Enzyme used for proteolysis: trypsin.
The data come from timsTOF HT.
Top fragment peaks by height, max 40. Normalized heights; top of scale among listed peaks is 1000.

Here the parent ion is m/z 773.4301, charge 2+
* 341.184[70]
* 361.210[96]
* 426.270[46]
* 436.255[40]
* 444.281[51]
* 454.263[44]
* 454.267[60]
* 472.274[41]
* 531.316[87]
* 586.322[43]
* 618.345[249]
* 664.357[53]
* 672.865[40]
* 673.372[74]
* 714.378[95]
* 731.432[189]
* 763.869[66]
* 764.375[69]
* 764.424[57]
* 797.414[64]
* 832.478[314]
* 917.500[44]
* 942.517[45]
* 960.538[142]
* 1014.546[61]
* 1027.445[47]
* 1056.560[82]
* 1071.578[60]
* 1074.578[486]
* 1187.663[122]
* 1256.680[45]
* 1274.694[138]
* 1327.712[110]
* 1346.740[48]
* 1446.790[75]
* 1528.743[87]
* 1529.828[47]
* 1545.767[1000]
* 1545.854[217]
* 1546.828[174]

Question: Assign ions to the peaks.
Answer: 361.210 y3, 531.316 y5, 618.345 y6, 731.432 y7, 832.478 y8, 960.538 y9, 1074.578 y10, 1187.663 y11, 1274.694 y12, 673.372 y13++, 1446.790 y14, 472.274 b5, 586.322 b6, 714.378 b7, 942.517 y9-H2O, 1056.560 y10-H2O, 1256.680 y12-H2O, 1327.712 y13-H2O, 664.357 y13-H2O++, 341.184 b4-H2O, 454.267 b5-H2O, 797.414 b8-H2O, 444.281 a5, 764.424 p-H2O++, 1545.854 p

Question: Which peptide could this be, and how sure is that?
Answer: VTASINQTISGIDVK
Confidence in the match: high

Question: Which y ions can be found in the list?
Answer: y3, y5, y6, y7, y8, y9, y10, y11, y12, y13 and y14.

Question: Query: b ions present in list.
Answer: b5, b6 and b7.